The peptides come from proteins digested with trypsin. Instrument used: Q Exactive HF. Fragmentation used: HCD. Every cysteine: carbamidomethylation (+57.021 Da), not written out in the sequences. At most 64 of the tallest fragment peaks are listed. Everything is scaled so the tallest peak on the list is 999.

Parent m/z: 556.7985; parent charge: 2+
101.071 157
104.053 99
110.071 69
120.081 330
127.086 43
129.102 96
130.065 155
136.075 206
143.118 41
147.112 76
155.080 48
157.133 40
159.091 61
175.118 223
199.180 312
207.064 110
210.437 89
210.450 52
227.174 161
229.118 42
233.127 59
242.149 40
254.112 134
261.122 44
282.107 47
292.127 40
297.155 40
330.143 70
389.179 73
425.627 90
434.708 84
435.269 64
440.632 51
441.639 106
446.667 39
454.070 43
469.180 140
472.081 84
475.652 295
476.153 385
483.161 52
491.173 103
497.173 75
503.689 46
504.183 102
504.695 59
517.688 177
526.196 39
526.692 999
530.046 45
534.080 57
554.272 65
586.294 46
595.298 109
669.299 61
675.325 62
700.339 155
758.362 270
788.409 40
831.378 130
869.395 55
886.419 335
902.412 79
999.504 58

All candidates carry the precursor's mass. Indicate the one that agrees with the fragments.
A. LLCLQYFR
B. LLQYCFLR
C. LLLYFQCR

Which one? B, LLQYCFLR.

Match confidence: 99%
Marked peaks:
mz,ion
175.118,y1+
435.269,y3+
595.298,y4+
758.362,y5+
886.419,y6+
999.504,y7+
227.174,b2+
869.395,y6-NH3+
199.180,a2+
101.071,immonium Q
120.081,immonium F
136.075,immonium Y